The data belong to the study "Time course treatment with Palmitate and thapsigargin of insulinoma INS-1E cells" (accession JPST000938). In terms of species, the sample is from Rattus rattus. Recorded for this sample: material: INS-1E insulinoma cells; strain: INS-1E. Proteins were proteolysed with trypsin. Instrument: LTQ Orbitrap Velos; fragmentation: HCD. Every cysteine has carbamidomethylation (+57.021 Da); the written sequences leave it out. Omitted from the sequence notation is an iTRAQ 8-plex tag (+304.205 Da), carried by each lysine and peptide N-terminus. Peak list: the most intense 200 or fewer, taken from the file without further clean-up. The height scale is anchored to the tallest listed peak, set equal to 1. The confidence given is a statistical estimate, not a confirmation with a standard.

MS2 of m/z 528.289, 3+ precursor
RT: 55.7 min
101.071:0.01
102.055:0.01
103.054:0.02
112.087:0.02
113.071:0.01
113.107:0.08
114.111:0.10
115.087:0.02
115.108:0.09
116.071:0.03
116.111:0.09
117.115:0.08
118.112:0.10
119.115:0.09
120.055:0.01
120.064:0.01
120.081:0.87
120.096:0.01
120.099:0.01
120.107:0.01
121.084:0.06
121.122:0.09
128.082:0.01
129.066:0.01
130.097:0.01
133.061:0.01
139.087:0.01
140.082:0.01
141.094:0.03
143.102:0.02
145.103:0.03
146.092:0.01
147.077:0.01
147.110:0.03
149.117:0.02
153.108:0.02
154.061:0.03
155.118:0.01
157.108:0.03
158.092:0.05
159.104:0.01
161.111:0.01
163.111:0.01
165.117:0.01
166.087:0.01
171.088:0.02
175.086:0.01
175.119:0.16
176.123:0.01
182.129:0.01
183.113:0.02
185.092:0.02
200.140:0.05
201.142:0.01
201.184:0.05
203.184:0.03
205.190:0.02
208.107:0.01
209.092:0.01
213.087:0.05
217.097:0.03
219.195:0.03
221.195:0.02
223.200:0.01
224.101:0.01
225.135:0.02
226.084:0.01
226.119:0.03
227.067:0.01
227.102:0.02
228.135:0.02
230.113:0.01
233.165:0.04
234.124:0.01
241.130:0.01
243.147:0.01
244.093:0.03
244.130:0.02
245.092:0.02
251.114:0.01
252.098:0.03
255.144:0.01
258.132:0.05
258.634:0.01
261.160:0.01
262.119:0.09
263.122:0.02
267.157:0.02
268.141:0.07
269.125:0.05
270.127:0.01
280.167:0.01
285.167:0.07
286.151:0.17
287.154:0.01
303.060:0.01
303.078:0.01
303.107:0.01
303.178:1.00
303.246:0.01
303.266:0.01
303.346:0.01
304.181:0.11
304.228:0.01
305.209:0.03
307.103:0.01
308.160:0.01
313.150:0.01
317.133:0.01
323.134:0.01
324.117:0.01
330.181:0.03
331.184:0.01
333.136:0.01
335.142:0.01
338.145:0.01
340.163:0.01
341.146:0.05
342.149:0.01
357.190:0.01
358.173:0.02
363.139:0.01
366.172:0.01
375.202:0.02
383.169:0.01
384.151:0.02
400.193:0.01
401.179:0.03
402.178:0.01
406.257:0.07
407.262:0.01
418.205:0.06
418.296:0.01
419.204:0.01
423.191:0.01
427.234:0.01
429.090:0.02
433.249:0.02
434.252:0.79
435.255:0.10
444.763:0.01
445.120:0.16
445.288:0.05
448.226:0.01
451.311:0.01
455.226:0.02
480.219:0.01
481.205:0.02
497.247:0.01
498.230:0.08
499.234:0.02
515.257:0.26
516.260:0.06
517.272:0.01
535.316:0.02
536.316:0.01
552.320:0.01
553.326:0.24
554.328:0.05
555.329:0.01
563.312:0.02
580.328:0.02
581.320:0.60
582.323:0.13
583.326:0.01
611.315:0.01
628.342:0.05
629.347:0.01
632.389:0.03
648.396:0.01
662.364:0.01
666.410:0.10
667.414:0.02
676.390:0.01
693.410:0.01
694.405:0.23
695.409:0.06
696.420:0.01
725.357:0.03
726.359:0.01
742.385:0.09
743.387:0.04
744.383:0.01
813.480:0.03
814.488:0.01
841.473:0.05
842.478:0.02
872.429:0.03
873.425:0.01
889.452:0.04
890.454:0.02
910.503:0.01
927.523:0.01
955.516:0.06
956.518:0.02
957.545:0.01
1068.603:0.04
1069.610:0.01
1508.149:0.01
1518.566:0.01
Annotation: y1 +R = 175.12 | y2 +Q = 303.18 | y3 +D = 418.21 | y4 +P = 515.26 | y4^2+ = 258.13 | y5 +L = 628.34 | y6 +N = 742.39 | y7 +F = 889.45 | b1 +E = 434.25 | b2 +F = 581.32 | b3 +L = 694.41 | b4 +F = 841.47 | b5 +N = 955.52 | b6 +L = 1068.60 | y1-H2O = 157.11 | y1-NH3 = 158.09 | y2-H2O = 285.17 | y2-NH3 = 286.15 | y3-H2O = 400.19 | y3-NH3 = 401.18 | y4-H2O = 497.25 | y4-NH3 = 498.23 | y5-NH3 = 611.32 | y6-NH3 = 725.36 | y7-NH3 = 872.43 | b2-H2O = 563.31 | b3-H2O = 676.39 | a1 = 406.26 | a2 = 553.33 | a3 = 666.41 | a4 = 813.48 | a5 = 927.52 | internal PD-CO = 185.09 | internal NL-CO = 200.14 | internal PD = 213.09 | internal NL = 228.14 | internal FL-CO = 233.17 | internal FN-CO = 234.12 | internal DQ = 244.09 | internal FL = 261.16 | internal FN = 262.12 | internal PDQ = 341.15 | internal LFN = 375.20 | imm Q = 101.07 | imm E = 102.06 | imm R-NH3 = 112.09 | cleaved tag = 305.21 | reporter ion = 113.11 | reporter ion = 114.11 | reporter ion = 115.11 | reporter ion = 116.11 | reporter ion = 117.12 | reporter ion = 118.11 | reporter ion = 119.12 | reporter ion = 120.11 | reporter ion = 121.12 | y1 iso1 = 176.12 | internal NL-CO iso1 = 201.14 | y4^2+ iso1 = 258.63 | internal FN iso1 = 263.12 | y2-NH3 iso1 = 287.15 | internal PDQ iso1 = 342.15 | y3-NH3 iso1 = 402.18 | a1 iso1 = 407.26 | y3 iso1 = 419.20 | b1 iso1 = 435.26 | y4-NH3 iso1 = 499.23 | y4 iso1 = 516.26 | y4 iso2 = 517.27 | a2 iso1 = 554.33 | a2 iso2 = 555.33 | b2 iso1 = 582.32 | b2 iso2 = 583.33 | y5 iso1 = 629.35 | a3 iso1 = 667.41 | b3 iso1 = 695.41 | b3 iso2 = 696.42 | y6-NH3 iso1 = 726.36 | y6 iso1 = 743.39 | y6 iso2 = 744.38 | a4 iso1 = 814.49 | b4 iso1 = 842.48 | y7-NH3 iso1 = 873.43 | y7 iso1 = 890.45 | b5 iso1 = 956.52 | b6 iso1 = 1069.61
Putative peptide: EFLFNLPDQR
Estimated confidence: 0.99
Other possibilities: none in contention
Calculated monoisotopic mass: 1581.8458 Da
From protein: ATPase family, AAA domain containing 2B (Atad2b, A0A0G2JX30)
Residues: 564-573
Observed mass: 1581.845 Da